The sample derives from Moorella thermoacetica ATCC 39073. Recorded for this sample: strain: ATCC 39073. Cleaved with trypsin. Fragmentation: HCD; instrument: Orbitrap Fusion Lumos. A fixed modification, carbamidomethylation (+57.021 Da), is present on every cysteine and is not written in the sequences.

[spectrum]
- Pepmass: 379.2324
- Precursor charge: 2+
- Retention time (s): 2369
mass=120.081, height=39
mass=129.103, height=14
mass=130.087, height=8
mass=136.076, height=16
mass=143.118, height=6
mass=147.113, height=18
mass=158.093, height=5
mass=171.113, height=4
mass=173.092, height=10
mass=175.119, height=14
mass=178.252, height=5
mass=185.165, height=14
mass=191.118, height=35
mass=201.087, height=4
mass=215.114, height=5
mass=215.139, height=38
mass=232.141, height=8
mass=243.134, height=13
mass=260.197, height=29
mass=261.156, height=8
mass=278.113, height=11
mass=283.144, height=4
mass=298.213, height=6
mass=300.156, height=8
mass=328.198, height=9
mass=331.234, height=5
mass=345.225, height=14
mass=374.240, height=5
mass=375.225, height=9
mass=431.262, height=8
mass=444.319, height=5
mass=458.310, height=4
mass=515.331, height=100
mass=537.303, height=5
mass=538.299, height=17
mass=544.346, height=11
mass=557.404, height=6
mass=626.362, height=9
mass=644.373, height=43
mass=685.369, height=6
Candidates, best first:
1. LEGILGR (0.99)
PTMs: none
Chemical formula: C33H60N10O10
Matched intensity: 49%
Annotated peaks:
143.12: int(GI-28)
158.09: y1-17
171.11: int(GI)
175.12: y1
215.11: y2-17
215.14: a2
232.14: y2
243.13: b2
300.16: b3
328.20: y3-17
345.23: y3
458.31: y4
515.33: y5
626.36: y6-18
644.37: y6